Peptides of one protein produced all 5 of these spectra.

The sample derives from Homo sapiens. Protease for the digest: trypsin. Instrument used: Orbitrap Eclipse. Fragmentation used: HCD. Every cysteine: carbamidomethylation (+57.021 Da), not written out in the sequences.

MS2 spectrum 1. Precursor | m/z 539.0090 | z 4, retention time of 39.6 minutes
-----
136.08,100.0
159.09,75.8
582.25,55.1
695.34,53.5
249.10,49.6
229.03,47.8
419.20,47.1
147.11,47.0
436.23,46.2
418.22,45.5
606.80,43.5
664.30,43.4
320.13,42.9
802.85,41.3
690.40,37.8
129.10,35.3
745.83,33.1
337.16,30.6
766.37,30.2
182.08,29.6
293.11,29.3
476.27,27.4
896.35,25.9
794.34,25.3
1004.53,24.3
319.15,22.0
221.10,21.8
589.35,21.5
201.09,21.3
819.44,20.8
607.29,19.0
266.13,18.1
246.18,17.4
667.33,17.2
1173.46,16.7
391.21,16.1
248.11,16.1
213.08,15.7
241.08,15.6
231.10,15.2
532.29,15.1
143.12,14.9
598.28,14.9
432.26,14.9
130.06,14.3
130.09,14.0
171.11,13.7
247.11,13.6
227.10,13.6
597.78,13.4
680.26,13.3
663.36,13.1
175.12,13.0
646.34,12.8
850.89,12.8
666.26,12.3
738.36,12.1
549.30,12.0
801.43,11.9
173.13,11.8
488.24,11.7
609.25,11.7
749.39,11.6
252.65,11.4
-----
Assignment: QHAVINYDQDRDEHWVK - 99%
Peak annotations: 129.10 y1-18 | 130.09 y1-17 | 136.08 Imm-Y | 143.12 AV-28 internal | 147.11 y1 | 159.09 Imm-W | 171.11 AV internal | 246.18 y2 | 248.11 b2-18 | 249.10 b2-17 | 266.13 b2 | 319.15 b3-18 | 320.13 b3-17 | 337.16 b3 | 418.22 b4-18 | 419.20 b4-17 | 432.26 y3 | 436.23 b4 | 532.29 b5-17 | 549.30 b5 | 597.78 y9-18(2+) | 598.28 y9-17(2+) | 606.80 y9(2+) | 663.36 b6 | 664.30 y10(2+) | 745.83 y11(2+) | 794.34 y12-17(2+) | 802.85 y12(2+) | 850.89 y13-17(2+)

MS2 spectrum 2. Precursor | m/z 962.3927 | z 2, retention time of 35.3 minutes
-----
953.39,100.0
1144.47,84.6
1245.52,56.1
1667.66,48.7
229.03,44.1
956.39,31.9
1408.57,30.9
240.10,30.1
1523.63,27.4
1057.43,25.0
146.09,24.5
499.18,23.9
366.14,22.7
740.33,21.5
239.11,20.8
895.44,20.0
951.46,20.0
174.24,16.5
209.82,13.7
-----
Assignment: QQGSDYTSTSEEEYGSR - 99%
Peak annotations: 239.11 b2-18 | 240.10 b2-17 | 499.18 b5-17 | 740.33 y6 | 953.39 p-18(2+) | 956.39 y8 | 1057.43 y9 | 1144.47 y10 | 1245.52 y11 | 1408.57 y12 | 1523.63 y13 | 1667.66 y15

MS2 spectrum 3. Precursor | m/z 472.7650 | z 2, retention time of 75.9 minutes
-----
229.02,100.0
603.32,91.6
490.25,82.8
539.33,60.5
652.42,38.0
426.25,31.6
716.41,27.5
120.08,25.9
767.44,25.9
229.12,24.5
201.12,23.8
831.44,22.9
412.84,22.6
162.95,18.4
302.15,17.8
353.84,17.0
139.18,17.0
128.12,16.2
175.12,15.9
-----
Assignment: LDILAM[Oxidation]PR - 99%
Peak annotations: 175.12 y1 | 201.12 a2 | 229.12 b2 | 426.25 y4-64 | 490.25 y4 | 539.33 y5-64 | 603.32 y5 | 716.41 y6 | 767.44 y7-64 | 831.44 y7

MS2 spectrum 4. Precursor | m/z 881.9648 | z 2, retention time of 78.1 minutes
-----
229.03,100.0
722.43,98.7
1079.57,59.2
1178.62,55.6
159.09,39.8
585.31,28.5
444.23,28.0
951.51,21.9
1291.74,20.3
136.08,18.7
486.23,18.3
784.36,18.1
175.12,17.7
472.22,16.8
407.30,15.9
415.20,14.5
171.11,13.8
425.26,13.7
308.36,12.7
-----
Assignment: VADWLVQNDPSLLHR - 99%
Peak annotations: 159.09 Imm-W | 171.11 b2 | 175.12 y1 | 415.20 DWL internal | 425.26 y3 | 444.23 a4 | 472.22 b4 | 486.23 ADWL internal | 585.31 b5 | 722.43 y6 | 951.51 y8 | 1079.57 y9 | 1178.62 y10 | 1291.74 y11

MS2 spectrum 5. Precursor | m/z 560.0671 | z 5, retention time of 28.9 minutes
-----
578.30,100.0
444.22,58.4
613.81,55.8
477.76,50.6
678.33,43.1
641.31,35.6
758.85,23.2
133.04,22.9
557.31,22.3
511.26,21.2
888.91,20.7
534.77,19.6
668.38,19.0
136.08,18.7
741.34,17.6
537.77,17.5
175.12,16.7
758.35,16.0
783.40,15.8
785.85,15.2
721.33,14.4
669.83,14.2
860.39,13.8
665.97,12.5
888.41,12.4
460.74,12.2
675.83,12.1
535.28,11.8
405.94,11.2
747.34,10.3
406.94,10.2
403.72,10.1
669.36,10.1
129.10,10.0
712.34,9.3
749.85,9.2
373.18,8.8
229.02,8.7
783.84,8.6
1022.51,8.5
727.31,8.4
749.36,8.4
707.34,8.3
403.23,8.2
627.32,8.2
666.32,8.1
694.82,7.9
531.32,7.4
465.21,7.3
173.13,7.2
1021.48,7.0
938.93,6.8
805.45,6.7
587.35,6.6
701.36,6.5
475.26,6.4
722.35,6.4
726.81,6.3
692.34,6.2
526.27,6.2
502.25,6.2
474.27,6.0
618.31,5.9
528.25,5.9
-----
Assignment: RSEALPEHTPYCEASNPRPEKGDR - 99%
Peak annotations: 133.04 Imm-C(cam) | 136.08 Imm-Y | 175.12 y1 | 373.18 b3 | 444.22 b4 | 460.74 b8(2+) | 465.21 PEHT internal | 475.26 y4 | 477.76 y8(2+) | 502.25 b9-18(2+) | 511.26 b9(2+) | 526.27 y9-17(2+) | 534.77 y9(2+) | 557.31 b5 | 578.30 y10(2+) | 613.81 y11(2+) | 641.31 b11(2+) | 669.83 y12-17(2+) | 678.33 y12(2+) | 701.36 y6 | 721.33 b12(2+) | 747.34 y19(3+) | 749.85 y13-17(2+) | 758.35 y13(2+) | 758.85 y13(2+) 13C | 783.40 b7 | 785.85 b13(2+) | 888.41 y15(2+) | 888.91 y15(2+) 13C | 938.93 y16(2+)

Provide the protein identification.
Centrosomal protein of 170 kDa protein B (CEP170B, Q9Y4F5).